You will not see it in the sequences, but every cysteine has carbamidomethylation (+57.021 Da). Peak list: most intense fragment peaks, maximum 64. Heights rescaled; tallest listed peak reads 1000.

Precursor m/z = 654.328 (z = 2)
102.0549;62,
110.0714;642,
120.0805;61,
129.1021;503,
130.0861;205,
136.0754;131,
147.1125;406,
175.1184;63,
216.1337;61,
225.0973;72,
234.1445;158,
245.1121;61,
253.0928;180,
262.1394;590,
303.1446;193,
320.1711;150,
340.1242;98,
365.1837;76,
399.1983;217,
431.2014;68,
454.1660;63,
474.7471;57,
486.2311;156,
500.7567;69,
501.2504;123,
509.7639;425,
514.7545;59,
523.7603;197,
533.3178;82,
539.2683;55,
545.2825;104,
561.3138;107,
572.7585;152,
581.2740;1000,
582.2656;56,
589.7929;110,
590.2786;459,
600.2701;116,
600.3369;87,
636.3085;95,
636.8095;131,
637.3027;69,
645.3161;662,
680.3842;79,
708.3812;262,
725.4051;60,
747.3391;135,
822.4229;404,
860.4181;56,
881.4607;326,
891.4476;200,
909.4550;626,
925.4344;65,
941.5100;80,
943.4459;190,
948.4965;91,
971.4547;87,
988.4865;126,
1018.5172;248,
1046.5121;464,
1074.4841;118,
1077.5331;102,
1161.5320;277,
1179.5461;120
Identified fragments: 147.1125 is y1+, 262.1394 is y2+, 399.1983 is y3+, 486.2311 is y4+, 600.2701 is y5+, 747.3391 is y6+, 860.4181 is y7+, 988.4865 is y8+, 320.1711 is b2+, 561.3138 is b4+, 708.3812 is b5+, 822.4229 is b6+, 909.4550 is b7+, 1046.5121 is b8+, 523.7603 is b8++, 1161.5320 is b9+, 581.2740 is b9++, 129.1021 is y1-H2O+, 130.0861 is y1-NH3+, 245.1121 is y2-NH3+, 582.2656 is y5-H2O+, 971.4547 is y8-NH3+, 303.1446 is b2-NH3+, 431.2014 is b3-NH3+, 891.4476 is b7-H2O+, 514.7545 is b8-H2O++, 572.7585 is b9-NH3++, 533.3178 is a4+, 680.3842 is a5+, 881.4607 is a7+, 1018.5172 is a8+, 645.3161 is prec-H2O++, 225.0973 is internal-SH, 253.0928 is internal-HD, 340.1242 is internal-SHD, 454.1660 is internal-NSHD, 110.0714 is immonium H, 120.0805 is immonium F, 136.0754 is immonium Y
Likeliest peptide: YRQLFNSHDK
Reliability: near certain, 99%
Protein match: Intersectin-1 (ITSN1, Q15811)
Protein's organism: Homo sapiens
Observed mass: 1306.641 Da
Residues whose order the peaks leave open: Y1-R2

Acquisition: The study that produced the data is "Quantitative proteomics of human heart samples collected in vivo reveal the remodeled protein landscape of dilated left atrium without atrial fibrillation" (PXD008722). Taxon: Homo sapiens. Recorded for this sample: material: right atrium biopsy; clinical group: mitral valve regurgitation; fraction: 9. Digested with trypsin. Mass spectrometer: Q Exactive. Fragmentation method: HCD.